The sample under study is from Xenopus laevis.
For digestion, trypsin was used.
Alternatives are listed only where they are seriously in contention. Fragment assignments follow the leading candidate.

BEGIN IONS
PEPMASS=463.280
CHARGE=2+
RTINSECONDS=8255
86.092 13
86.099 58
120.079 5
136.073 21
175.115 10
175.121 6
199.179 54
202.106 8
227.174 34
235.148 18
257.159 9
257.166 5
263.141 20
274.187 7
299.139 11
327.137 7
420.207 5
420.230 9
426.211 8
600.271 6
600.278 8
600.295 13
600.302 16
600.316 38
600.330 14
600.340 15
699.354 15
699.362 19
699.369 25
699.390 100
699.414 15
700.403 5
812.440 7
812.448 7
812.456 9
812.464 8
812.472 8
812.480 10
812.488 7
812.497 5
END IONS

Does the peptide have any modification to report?
Modifications to report: none.

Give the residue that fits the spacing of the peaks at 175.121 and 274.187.
The gap amounts to 99.066; the matching residue is valine (V) at residue mass 99.068.

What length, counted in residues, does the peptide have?
7 residues.

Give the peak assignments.
175.121	y1
274.187	y2
600.316	y4
699.390	y5
812.464	y6
227.174	b2
257.159	y2-NH3
420.230	y3-NH3
199.179	a2
235.148	int. VY-CO
263.141	int. VY
299.139	int. YY-CO
327.137	int. YY
86.099	immonium L/I
136.073	immonium Y
700.403	y5 M+1

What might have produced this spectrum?
ILVYYVR
Match probability: 0.99

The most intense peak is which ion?
The ion y5 accounts for m/z 699.390: the last 5 residues (VYYVR), charge 1+.